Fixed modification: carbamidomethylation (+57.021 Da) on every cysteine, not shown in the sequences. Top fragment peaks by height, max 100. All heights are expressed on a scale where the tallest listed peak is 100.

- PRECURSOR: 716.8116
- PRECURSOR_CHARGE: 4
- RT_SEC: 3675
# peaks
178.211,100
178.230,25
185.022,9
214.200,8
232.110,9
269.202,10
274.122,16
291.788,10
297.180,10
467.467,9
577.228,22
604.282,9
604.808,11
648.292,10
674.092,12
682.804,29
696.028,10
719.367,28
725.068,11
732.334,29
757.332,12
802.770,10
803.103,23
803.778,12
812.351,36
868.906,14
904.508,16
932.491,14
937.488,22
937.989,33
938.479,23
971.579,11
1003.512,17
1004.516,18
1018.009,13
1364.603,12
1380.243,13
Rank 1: ESTNYPGDYTLCVSCDGK[+114.0429]VEHYR - 90%
Modified residues: a diglycine remnant of ubiquitin on K18
Formula: C120H178N34O44S2
Theoretical neutral mass: 2863.2178 Da
Error: -0.2 ppm
Share of listed intensity explained: 24%
Cleavages seen: 6 of 22
Source protein: Tyrosine-protein kinase CSK (CSK, P41240)
Stretches of unproven order: E1-Y5, P6-T10, S14-V19, E20-R23
Peak labels:
ion	m/z
b5-H2O+	577.228
y4+	604.282
y10++	682.804
y11++	732.334
y18+++	757.332
y12++	812.351
y13++	868.906
y10+	1364.603

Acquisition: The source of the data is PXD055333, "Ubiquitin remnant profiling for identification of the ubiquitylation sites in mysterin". Species sampled: Homo sapiens. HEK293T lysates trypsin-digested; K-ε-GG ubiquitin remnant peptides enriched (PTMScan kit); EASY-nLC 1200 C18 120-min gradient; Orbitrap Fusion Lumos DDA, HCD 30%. The digest was prepared with trypsin. Note that the data were acquired on Orbitrap Fusion Lumos with HCD fragmentation.